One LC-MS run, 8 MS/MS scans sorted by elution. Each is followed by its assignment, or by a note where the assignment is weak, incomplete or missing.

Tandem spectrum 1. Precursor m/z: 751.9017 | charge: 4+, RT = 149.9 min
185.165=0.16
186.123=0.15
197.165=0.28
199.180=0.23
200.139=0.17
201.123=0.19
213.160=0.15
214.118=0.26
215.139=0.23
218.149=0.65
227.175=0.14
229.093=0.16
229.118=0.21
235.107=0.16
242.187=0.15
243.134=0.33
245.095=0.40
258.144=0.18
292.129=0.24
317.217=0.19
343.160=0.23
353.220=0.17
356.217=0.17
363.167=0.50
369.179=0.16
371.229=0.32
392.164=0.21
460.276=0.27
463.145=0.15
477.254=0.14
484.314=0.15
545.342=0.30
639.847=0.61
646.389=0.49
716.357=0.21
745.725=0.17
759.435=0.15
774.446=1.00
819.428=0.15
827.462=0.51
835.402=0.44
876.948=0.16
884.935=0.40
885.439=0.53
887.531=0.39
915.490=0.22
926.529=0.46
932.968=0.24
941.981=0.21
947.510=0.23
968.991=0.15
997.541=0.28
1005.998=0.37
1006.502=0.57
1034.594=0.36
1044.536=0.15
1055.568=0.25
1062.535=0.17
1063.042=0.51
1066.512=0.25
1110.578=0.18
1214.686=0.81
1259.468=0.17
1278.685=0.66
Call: ATSGTKPAIVETGAEVNVPM(ox)FIQTGSIIR with an M+1 precursor, fairly confident
Measured neutral mass: 3003.578 Da (M+1 peak)
Interpreted peaks:
185.165=0.16 [unassigned]
186.123=0.15 [unassigned]
197.165=0.28 [unassigned]
199.180=0.23 [unassigned]
200.139=0.17 [unassigned]
201.123=0.19 [unassigned]
213.160=0.15 [unassigned]
214.118=0.26 [unassigned]
215.139=0.23 [unassigned]
218.149=0.65 [unassigned]
227.175=0.14 [unassigned]
229.093=0.16 [unassigned]
229.118=0.21 [unassigned]
235.107=0.16 [unassigned]
242.187=0.15 [unassigned]
243.134=0.33 [unassigned]
245.095=0.40 [unassigned]
258.144=0.18 [internal GSI]
292.129=0.24 [unassigned]
317.217=0.19 [unassigned]
343.160=0.23 [internal EVN]
353.220=0.17 [unassigned]
356.217=0.17 [unassigned]
363.167=0.50 [unassigned]
369.179=0.16 [unassigned]
371.229=0.32 [internal GSII]
392.164=0.21 [internal PM(ox)F]
460.276=0.27 [unassigned]
463.145=0.15 [unassigned]
477.254=0.14 [unassigned]
484.314=0.15 [unassigned]
545.342=0.30 [y5]
639.847=0.61 [y11^2]
646.389=0.49 [y6]
716.357=0.21 [unassigned]
745.725=0.17 [unassigned]
759.435=0.15 [unassigned]
774.446=1.00 [y7]
819.428=0.15 [unassigned]
827.462=0.51 [b9]
835.402=0.44 [unassigned]
876.948=0.16 [unassigned]
884.935=0.40 [unassigned]
885.439=0.53 [unassigned]
887.531=0.39 [y8]
915.490=0.22 [y26^3]
926.529=0.46 [b10]
932.968=0.24 [unassigned]
941.981=0.21 [unassigned]
947.510=0.23 [unassigned]
968.991=0.15 [unassigned]
997.541=0.28 [unassigned]
1005.998=0.37 [unassigned]
1006.502=0.57 [unassigned]
1034.594=0.36 [y9]
1044.536=0.15 [unassigned]
1055.568=0.25 [b11]
1062.535=0.17 [unassigned]
1063.042=0.51 [unassigned]
1066.512=0.25 [unassigned]
1110.578=0.18 [unassigned]
1214.686=0.81 [y11-64]
1259.468=0.17 [unassigned]
1278.685=0.66 [y11]

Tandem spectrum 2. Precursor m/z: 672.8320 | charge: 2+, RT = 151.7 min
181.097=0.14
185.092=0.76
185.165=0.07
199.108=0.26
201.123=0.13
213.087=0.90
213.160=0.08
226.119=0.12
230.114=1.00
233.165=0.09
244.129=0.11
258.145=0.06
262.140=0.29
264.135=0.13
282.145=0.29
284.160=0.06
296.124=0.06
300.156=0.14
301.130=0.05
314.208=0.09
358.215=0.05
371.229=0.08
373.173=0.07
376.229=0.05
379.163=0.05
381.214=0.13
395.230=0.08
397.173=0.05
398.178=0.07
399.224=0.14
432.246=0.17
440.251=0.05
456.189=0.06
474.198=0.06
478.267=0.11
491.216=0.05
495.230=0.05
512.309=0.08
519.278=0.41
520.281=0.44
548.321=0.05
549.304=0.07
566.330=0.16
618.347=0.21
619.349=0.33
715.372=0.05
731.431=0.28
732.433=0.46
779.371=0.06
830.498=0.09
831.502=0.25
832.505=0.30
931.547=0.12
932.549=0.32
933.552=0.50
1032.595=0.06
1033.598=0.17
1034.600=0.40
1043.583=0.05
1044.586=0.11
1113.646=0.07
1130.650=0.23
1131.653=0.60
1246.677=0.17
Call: EFQSINWPIPN, tentative
Measured neutral mass: 1343.649 Da
Interpreted peaks:
181.097=0.14 [unassigned]
185.092=0.76 [unassigned]
185.165=0.07 [unassigned]
199.108=0.26 [unassigned]
201.123=0.13 [unassigned]
213.087=0.90 [y2-17]
213.160=0.08 [unassigned]
226.119=0.12 [unassigned]
230.114=1.00 [y2]
233.165=0.09 [unassigned]
244.129=0.11 [unassigned]
258.145=0.06 [unassigned]
262.140=0.29 [unassigned]
264.135=0.13 [unassigned]
282.145=0.29 [unassigned]
284.160=0.06 [unassigned]
296.124=0.06 [unassigned]
300.156=0.14 [unassigned]
301.130=0.05 [unassigned]
314.208=0.09 [unassigned]
358.215=0.05 [unassigned]
371.229=0.08 [unassigned]
373.173=0.07 [unassigned]
376.229=0.05 [unassigned]
379.163=0.05 [unassigned]
381.214=0.13 [unassigned]
395.230=0.08 [unassigned]
397.173=0.05 [unassigned]
398.178=0.07 [unassigned]
399.224=0.14 [unassigned]
432.246=0.17 [unassigned]
440.251=0.05 [y4]
456.189=0.06 [unassigned]
474.198=0.06 [b4-18]
478.267=0.11 [unassigned]
491.216=0.05 [unassigned]
495.230=0.05 [unassigned]
512.309=0.08 [unassigned]
519.278=0.41 [unassigned]
520.281=0.44 [unassigned]
548.321=0.05 [unassigned]
549.304=0.07 [unassigned]
566.330=0.16 [unassigned]
618.347=0.21 [unassigned]
619.349=0.33 [unassigned]
715.372=0.05 [unassigned]
731.431=0.28 [unassigned]
732.433=0.46 [unassigned]
779.371=0.06 [unassigned]
830.498=0.09 [unassigned]
831.502=0.25 [unassigned]
832.505=0.30 [unassigned]
931.547=0.12 [unassigned]
932.549=0.32 [unassigned]
933.552=0.50 [unassigned]
1032.595=0.06 [unassigned]
1033.598=0.17 [unassigned]
1034.600=0.40 [unassigned]
1043.583=0.05 [unassigned]
1044.586=0.11 [unassigned]
1113.646=0.07 [unassigned]
1130.650=0.23 [unassigned]
1131.653=0.60 [unassigned]
1246.677=0.17 [unassigned]

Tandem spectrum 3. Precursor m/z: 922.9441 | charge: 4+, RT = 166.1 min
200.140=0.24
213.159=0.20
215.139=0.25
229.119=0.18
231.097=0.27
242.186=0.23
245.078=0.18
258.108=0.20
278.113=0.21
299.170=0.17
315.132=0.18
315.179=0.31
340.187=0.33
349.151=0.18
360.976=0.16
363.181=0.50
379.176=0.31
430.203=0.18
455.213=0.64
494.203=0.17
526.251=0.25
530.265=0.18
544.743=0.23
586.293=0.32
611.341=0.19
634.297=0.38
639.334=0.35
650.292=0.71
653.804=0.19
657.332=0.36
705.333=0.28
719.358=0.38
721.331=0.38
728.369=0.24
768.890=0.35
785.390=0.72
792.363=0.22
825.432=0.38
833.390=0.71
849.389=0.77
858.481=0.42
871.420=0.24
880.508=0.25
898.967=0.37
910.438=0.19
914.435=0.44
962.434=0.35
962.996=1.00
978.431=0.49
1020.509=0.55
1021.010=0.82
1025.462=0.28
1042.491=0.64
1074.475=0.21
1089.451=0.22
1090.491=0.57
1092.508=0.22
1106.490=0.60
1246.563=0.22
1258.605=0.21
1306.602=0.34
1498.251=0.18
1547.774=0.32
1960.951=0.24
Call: GFTEIYKEYDSSDLDGAFLVYASTNVEEVNRR with an M+1 precursor, tentative
Measured neutral mass: 3687.747 Da (M+1 peak)
Interpreted peaks:
200.140=0.24 [unassigned]
213.159=0.20 [unassigned]
215.139=0.25 [unassigned]
229.119=0.18 [unassigned]
231.097=0.27 [unassigned]
242.186=0.23 [unassigned]
245.078=0.18 [unassigned]
258.108=0.20 [unassigned]
278.113=0.21 [unassigned]
299.170=0.17 [unassigned]
315.132=0.18 [unassigned]
315.179=0.31 [unassigned]
340.187=0.33 [unassigned]
349.151=0.18 [unassigned]
360.976=0.16 [unassigned]
363.181=0.50 [unassigned]
379.176=0.31 [unassigned]
430.203=0.18 [unassigned]
455.213=0.64 [unassigned]
494.203=0.17 [unassigned]
526.251=0.25 [unassigned]
530.265=0.18 [b5-18]
544.743=0.23 [unassigned]
586.293=0.32 [unassigned]
611.341=0.19 [unassigned]
634.297=0.38 [unassigned]
639.334=0.35 [unassigned]
650.292=0.71 [unassigned]
653.804=0.19 [unassigned]
657.332=0.36 [unassigned]
705.333=0.28 [unassigned]
719.358=0.38 [y12^2]
721.331=0.38 [unassigned]
728.369=0.24 [unassigned]
768.890=0.35 [y13^2]
785.390=0.72 [y6-17]
792.363=0.22 [unassigned]
825.432=0.38 [y14^2]
833.390=0.71 [unassigned]
849.389=0.77 [unassigned]
858.481=0.42 [unassigned]
871.420=0.24 [unassigned]
880.508=0.25 [unassigned]
898.967=0.37 [y15^2]
910.438=0.19 [unassigned]
914.435=0.44 [unassigned]
962.434=0.35 [unassigned]
962.996=1.00 [y17^2]
978.431=0.49 [unassigned]
1020.509=0.55 [y18^2]
1021.010=0.82 [y18^2 M+1]
1025.462=0.28 [unassigned]
1042.491=0.64 [unassigned]
1074.475=0.21 [unassigned]
1089.451=0.22 [unassigned]
1090.491=0.57 [unassigned]
1092.508=0.22 [unassigned]
1106.490=0.60 [unassigned]
1246.563=0.22 [b10]
1258.605=0.21 [unassigned]
1306.602=0.34 [unassigned]
1498.251=0.18 [unassigned]
1547.774=0.32 [unassigned]
1960.951=0.24 [unassigned]

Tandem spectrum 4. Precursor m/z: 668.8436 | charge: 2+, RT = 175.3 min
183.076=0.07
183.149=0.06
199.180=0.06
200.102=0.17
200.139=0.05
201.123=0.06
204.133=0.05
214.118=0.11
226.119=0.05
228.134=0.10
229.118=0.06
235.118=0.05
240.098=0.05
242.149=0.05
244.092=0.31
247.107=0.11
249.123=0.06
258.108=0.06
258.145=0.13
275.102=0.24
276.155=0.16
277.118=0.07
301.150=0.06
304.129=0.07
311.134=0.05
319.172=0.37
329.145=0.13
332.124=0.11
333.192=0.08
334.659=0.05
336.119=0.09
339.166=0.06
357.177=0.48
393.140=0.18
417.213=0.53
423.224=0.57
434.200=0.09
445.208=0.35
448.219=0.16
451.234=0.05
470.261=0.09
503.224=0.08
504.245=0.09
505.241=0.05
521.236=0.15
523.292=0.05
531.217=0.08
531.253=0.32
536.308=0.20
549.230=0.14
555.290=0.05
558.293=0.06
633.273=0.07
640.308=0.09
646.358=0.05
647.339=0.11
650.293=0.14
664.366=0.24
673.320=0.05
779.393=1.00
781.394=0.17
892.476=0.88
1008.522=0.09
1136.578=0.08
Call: (pyro)-EYGLIDQIFEK, leaning
Measured neutral mass: 1335.673 Da
Interpreted peaks:
183.076=0.07 [unassigned]
183.149=0.06 [unassigned]
199.180=0.06 [unassigned]
200.102=0.17 [unassigned]
200.139=0.05 [unassigned]
201.123=0.06 [internal ID-28]
204.133=0.05 [unassigned]
214.118=0.11 [unassigned]
226.119=0.05 [unassigned]
228.134=0.10 [unassigned]
229.118=0.06 [internal ID]
235.118=0.05 [unassigned]
240.098=0.05 [unassigned]
242.149=0.05 [internal QI]
244.092=0.31 [internal DQ]
247.107=0.11 [a2]
249.123=0.06 [internal FE-28]
258.108=0.06 [unassigned]
258.145=0.13 [y2-18]
275.102=0.24 [b2]
276.155=0.16 [y2]
277.118=0.07 [internal FE]
301.150=0.06 [unassigned]
304.129=0.07 [a3]
311.134=0.05 [unassigned]
319.172=0.37 [unassigned]
329.145=0.13 [unassigned]
332.124=0.11 [b3]
333.192=0.08 [unassigned]
334.659=0.05 [unassigned]
336.119=0.09 [unassigned]
339.166=0.06 [unassigned]
357.177=0.48 [internal IDQ]
393.140=0.18 [unassigned]
417.213=0.53 [a4]
423.224=0.57 [y3]
434.200=0.09 [unassigned]
445.208=0.35 [b4]
448.219=0.16 [unassigned]
451.234=0.05 [unassigned]
470.261=0.09 [internal LIDQ]
503.224=0.08 [unassigned]
504.245=0.09 [internal DQIF]
505.241=0.05 [unassigned]
521.236=0.15 [unassigned]
523.292=0.05 [unassigned]
531.217=0.08 [unassigned]
531.253=0.32 [unassigned]
536.308=0.20 [y4]
549.230=0.14 [unassigned]
555.290=0.05 [unassigned]
558.293=0.06 [b5]
633.273=0.07 [unassigned]
640.308=0.09 [unassigned]
646.358=0.05 [y5-18]
647.339=0.11 [y5-17]
650.293=0.14 [unassigned]
664.366=0.24 [y5]
673.320=0.05 [b6]
779.393=1.00 [y6]
781.394=0.17 [unassigned]
892.476=0.88 [y7]
1008.522=0.09 [unassigned]
1136.578=0.08 [unassigned]

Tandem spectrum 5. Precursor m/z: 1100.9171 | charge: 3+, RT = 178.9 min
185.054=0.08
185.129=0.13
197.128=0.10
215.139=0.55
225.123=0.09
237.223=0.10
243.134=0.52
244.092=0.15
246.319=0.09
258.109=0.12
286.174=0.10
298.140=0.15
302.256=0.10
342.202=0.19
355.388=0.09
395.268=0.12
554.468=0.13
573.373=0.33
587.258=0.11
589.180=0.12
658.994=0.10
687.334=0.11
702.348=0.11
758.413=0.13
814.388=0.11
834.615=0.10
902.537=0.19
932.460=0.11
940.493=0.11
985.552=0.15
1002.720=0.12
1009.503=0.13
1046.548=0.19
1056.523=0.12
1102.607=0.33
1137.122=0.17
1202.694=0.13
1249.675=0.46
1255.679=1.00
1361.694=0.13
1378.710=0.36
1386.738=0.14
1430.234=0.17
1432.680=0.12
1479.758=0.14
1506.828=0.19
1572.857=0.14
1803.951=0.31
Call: ELVVSGAFHSPLMKPAEKEFAETLDTIAIR with an M+1 precursor, fairly confident
Measured neutral mass: 3299.729 Da (M+1 peak)
Interpreted peaks:
185.054=0.08 [unassigned]
185.129=0.13 [internal IA]
197.128=0.10 [unassigned]
215.139=0.55 [a2]
225.123=0.09 [b2-18]
237.223=0.10 [unassigned]
243.134=0.52 [b2]
244.092=0.15 [unassigned]
246.319=0.09 [unassigned]
258.109=0.12 [unassigned]
286.174=0.10 [internal VVS]
298.140=0.15 [internal PAE]
302.256=0.10 [unassigned]
342.202=0.19 [b3]
355.388=0.09 [unassigned]
395.268=0.12 [unassigned]
554.468=0.13 [unassigned]
573.373=0.33 [y5]
587.258=0.11 [unassigned]
589.180=0.12 [unassigned]
658.994=0.10 [unassigned]
687.334=0.11 [unassigned]
702.348=0.11 [internal PAEKEF]
758.413=0.13 [unassigned]
814.388=0.11 [unassigned]
834.615=0.10 [unassigned]
902.537=0.19 [y8]
932.460=0.11 [unassigned]
940.493=0.11 [b9]
985.552=0.15 [unassigned]
1002.720=0.12 [unassigned]
1009.503=0.13 [b10-18]
1046.548=0.19 [unassigned]
1056.523=0.12 [unassigned]
1102.607=0.33 [y10]
1137.122=0.17 [y20^2]
1202.694=0.13 [unassigned]
1249.675=0.46 [y11]
1255.679=1.00 [unassigned]
1361.694=0.13 [y12-17]
1378.710=0.36 [y12]
1386.738=0.14 [y25^2]
1430.234=0.17 [y26^2]
1432.680=0.12 [unassigned]
1479.758=0.14 [y27^2]
1506.828=0.19 [y13]
1572.857=0.14 [unassigned]
1803.951=0.31 [y16]

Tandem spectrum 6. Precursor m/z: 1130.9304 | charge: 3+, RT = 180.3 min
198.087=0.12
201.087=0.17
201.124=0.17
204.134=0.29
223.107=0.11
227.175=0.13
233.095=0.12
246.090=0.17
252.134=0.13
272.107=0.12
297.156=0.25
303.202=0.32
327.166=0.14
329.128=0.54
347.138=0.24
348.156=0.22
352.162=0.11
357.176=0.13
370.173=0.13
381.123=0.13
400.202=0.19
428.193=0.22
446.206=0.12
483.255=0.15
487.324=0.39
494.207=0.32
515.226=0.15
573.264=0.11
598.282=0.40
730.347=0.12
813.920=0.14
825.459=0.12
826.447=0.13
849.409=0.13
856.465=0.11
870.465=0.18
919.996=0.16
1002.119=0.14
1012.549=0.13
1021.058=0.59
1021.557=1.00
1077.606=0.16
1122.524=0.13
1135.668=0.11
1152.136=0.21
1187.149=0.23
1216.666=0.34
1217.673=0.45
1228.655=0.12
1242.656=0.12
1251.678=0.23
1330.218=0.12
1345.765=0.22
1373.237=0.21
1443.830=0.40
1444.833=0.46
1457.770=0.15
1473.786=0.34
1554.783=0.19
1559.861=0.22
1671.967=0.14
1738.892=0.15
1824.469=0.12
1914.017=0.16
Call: no confident match
Measured neutral mass: 3389.769 Da

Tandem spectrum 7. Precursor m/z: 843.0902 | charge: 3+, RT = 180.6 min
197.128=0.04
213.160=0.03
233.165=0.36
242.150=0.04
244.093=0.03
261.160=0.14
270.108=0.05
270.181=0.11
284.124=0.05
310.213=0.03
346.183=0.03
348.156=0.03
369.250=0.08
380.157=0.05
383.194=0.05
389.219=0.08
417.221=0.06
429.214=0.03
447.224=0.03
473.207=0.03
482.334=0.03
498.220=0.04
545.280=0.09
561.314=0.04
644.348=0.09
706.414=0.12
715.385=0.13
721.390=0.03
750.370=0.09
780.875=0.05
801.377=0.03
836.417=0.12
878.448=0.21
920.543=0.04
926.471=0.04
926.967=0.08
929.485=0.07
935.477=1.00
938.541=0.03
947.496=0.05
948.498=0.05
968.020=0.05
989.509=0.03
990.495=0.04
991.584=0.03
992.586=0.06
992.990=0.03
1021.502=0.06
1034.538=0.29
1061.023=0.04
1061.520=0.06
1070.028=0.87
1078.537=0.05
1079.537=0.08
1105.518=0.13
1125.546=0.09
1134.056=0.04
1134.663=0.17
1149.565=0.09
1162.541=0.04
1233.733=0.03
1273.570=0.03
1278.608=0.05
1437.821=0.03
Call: FLQPGDPVLFIEDGVYAVQAGNR + a sodium ion in place of a proton (+21.982 Da) (site open), fairly confident
Measured neutral mass: 2526.249 Da
Interpreted peaks:
197.128=0.04 [internal PV]
213.160=0.03 [internal VL]
233.165=0.36 [a2]
242.150=0.04 [internal LQ]
244.093=0.03 [unassigned]
261.160=0.14 [b2]
270.108=0.05 [unassigned]
270.181=0.11 [unassigned]
284.124=0.05 [unassigned]
310.213=0.03 [internal PVL]
346.183=0.03 [y3]
348.156=0.03 [unassigned]
369.250=0.08 [unassigned]
380.157=0.05 [unassigned]
383.194=0.05 [unassigned]
389.219=0.08 [b3]
417.221=0.06 [y4]
429.214=0.03 [unassigned]
447.224=0.03 [internal D(na)PVL]
473.207=0.03 [unassigned]
482.334=0.03 [unassigned]
498.220=0.04 [unassigned]
545.280=0.09 [y5]
561.314=0.04 [unassigned]
644.348=0.09 [y6]
706.414=0.12 [unassigned]
715.385=0.13 [y7]
721.390=0.03 [unassigned]
750.370=0.09 [unassigned]
780.875=0.05 [unassigned]
801.377=0.03 [unassigned]
836.417=0.12 [unassigned]
878.448=0.21 [y8]
920.543=0.04 [unassigned]
926.471=0.04 [unassigned]
926.967=0.08 [unassigned]
929.485=0.07 [unassigned]
935.477=1.00 [unassigned]
938.541=0.03 [unassigned]
947.496=0.05 [unassigned]
948.498=0.05 [unassigned]
968.020=0.05 [unassigned]
989.509=0.03 [b9]
990.495=0.04 [unassigned]
991.584=0.03 [unassigned]
992.586=0.06 [unassigned]
992.990=0.03 [y18^2]
1021.502=0.06 [y19^2]
1034.538=0.29 [y10]
1061.023=0.04 [y20-18^2]
1061.520=0.06 [y20-17^2]
1070.028=0.87 [y20^2]
1078.537=0.05 [unassigned]
1079.537=0.08 [unassigned]
1105.518=0.13 [unassigned]
1125.546=0.09 [y21-17^2]
1134.056=0.04 [y21^2]
1134.663=0.17 [unassigned]
1149.565=0.09 [y11]
1162.541=0.04 [unassigned]
1233.733=0.03 [unassigned]
1273.570=0.03 [unassigned]
1278.608=0.05 [y12]
1437.821=0.03 [unassigned]

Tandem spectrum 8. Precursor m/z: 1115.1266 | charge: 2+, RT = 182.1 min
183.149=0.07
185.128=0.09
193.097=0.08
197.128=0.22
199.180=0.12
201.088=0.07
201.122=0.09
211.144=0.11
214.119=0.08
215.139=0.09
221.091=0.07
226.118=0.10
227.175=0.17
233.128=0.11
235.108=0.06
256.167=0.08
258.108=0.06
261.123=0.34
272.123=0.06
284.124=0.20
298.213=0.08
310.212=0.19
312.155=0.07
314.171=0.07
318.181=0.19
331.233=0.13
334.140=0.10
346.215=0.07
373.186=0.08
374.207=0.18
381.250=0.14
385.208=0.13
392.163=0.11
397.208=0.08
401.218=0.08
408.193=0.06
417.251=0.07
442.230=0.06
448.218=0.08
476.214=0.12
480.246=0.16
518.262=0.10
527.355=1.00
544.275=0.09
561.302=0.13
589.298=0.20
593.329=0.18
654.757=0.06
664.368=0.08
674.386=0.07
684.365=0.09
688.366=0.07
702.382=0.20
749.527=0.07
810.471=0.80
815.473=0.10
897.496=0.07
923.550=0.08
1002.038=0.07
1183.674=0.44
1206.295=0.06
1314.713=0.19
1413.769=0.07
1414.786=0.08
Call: ILAAEGFIVMPYIPADPVLAK with an M+1 precursor, confident
Measured neutral mass: 2228.239 Da (M+1 peak)
Interpreted peaks:
183.149=0.07 [internal IP-28]
185.128=0.09 [internal LA]
193.097=0.08 [unassigned]
197.128=0.22 [internal PV]
199.180=0.12 [a2]
201.088=0.07 [internal AE]
201.122=0.09 [y2-17]
211.144=0.11 [internal IP]
214.119=0.08 [unassigned]
215.139=0.09 [unassigned]
221.091=0.07 [unassigned]
226.118=0.10 [unassigned]
227.175=0.17 [b2]
233.128=0.11 [internal PY-28]
235.108=0.06 [unassigned]
256.167=0.08 [internal LAA]
258.108=0.06 [internal AEG]
261.123=0.34 [internal PY]
272.123=0.06 [internal AAE]
284.124=0.20 [internal PAD]
298.213=0.08 [b3]
310.212=0.19 [internal PVL]
312.155=0.07 [internal DPV]
314.171=0.07 [unassigned]
318.181=0.19 [internal GFI]
331.233=0.13 [y3]
334.140=0.10 [internal EGF]
346.215=0.07 [unassigned]
373.186=0.08 [unassigned]
374.207=0.18 [internal PYI]
381.250=0.14 [internal PVLA]
385.208=0.13 [internal LAAE]
392.163=0.11 [internal MPY]
397.208=0.08 [internal IPAD]
401.218=0.08 [unassigned]
408.193=0.06 [unassigned]
417.251=0.07 [internal GFIV]
442.230=0.06 [unassigned]
448.218=0.08 [unassigned]
476.214=0.12 [unassigned]
480.246=0.16 [internal PADPV]
518.262=0.10 [unassigned]
527.355=1.00 [y5]
544.275=0.09 [unassigned]
561.302=0.13 [unassigned]
589.298=0.20 [unassigned]
593.329=0.18 [internal PADPVL]
654.757=0.06 [unassigned]
664.368=0.08 [unassigned]
674.386=0.07 [a7]
684.365=0.09 [b7-18]
688.366=0.07 [unassigned]
702.382=0.20 [b7]
749.527=0.07 [unassigned]
810.471=0.80 [y8]
815.473=0.10 [b8]
897.496=0.07 [unassigned]
923.550=0.08 [y9]
1002.038=0.07 [unassigned]
1183.674=0.44 [y11]
1206.295=0.06 [unassigned]
1314.713=0.19 [y12]
1413.769=0.07 [y13]
1414.786=0.08 [unassigned]

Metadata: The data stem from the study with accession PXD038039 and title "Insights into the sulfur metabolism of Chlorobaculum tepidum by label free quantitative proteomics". The specimen is from Chlorobaculum tepidum TLS. Experimental condition: material: whole cell lysate; time: 20 hours post incubation. Enzyme: trypsin. Fragmentation used: HCD.